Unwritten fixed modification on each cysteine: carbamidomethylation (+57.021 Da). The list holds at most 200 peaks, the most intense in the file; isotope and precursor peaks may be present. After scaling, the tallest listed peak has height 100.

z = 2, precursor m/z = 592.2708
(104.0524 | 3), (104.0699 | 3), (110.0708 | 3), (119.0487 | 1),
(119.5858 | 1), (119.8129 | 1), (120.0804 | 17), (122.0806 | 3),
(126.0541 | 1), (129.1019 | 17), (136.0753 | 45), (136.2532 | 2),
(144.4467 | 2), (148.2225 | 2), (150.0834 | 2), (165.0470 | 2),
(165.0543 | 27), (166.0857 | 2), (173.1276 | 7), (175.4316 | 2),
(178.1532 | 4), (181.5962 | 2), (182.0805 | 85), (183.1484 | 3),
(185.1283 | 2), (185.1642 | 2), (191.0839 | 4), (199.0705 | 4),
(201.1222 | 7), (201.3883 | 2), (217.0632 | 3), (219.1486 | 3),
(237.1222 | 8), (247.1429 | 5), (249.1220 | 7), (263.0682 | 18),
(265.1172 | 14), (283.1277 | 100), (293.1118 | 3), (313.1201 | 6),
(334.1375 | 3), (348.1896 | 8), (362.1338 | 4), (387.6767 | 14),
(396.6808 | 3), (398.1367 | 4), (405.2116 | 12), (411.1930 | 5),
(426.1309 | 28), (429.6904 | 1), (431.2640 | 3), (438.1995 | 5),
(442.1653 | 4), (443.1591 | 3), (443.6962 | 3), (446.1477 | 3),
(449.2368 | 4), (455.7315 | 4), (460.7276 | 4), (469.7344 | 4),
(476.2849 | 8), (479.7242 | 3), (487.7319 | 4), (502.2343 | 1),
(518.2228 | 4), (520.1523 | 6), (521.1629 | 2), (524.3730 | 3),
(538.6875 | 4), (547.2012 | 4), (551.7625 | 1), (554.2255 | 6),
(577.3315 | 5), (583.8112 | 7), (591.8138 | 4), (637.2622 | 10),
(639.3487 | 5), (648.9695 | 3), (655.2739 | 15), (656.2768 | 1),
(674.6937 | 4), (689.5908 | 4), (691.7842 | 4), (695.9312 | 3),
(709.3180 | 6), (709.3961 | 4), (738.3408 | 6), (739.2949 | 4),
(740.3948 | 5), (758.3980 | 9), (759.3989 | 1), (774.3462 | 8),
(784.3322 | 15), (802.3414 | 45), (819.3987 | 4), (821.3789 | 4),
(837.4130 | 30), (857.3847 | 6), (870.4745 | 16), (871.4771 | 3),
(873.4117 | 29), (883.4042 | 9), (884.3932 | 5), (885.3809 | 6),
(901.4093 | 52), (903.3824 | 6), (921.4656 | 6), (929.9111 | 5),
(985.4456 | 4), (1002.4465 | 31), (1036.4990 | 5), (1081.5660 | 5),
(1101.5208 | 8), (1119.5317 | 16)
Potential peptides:
1) M[+15.9949]DYKTFVTY (99%)
Precursor error: +0.3 ppm; Intensity explained: 65%; Bond coverage: 8 of 8; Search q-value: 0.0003; Protein: 26S proteasome non-ATPase regulatory subunit 6 (PSMD6, Q15008); Location: 214-222; Precursor neutral mass: 1182.527 Da; Order not shown by the fragments: none
Interpreted peaks:
104.0524,imm(M)
120.0804,imm(F)
136.0753,imm(Y)
173.1276,internal-VT-CO
182.0805,y1+
199.0705,b2-CH4SO+
201.1222,internal-VT
219.1486,internal-FV-CO
247.1429,internal-FV
249.1220,internal-TF
263.0682,b2+
265.1172,y2-H2O+
283.1277,y2+
348.1896,internal-TFV
362.1338,b3-CH4SO+
398.1367,a3+
426.1309,b3+
449.2368,internal-TFVT
476.2849,internal-KTFV
554.2255,b4+
637.2622,b5-H2O+
655.2739,b5+
656.2768,b5+ iso1
738.3408,b6-CH4SO+
740.3948,y6-H2O+
758.3980,y6+
759.3989,y6+ iso1
774.3462,a6+
784.3322,b6-H2O+
802.3414,b6+
837.4130,b7-CH4SO+
873.4117,a7+
883.4042,b7-H2O+
901.4093,b7+
921.4656,y7+
1002.4465,b8+
1036.4990,y8+

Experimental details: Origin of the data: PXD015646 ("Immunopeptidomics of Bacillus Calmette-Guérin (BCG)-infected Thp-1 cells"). Sample details: organism: Homo sapiens infected with Mycobacterium bovis BCG; strain: THP-1; material: macrophage-like cells (PMA-differentiated); treatment: infection with BCG-GFP; extract: HLA class I-bound peptides (W6/32 immunoprecipitation); fraction: pooled odd HPLC fractions. The peptides under study were measured in the absence of a protease digestion step. MS instrument: Orbitrap Fusion Lumos.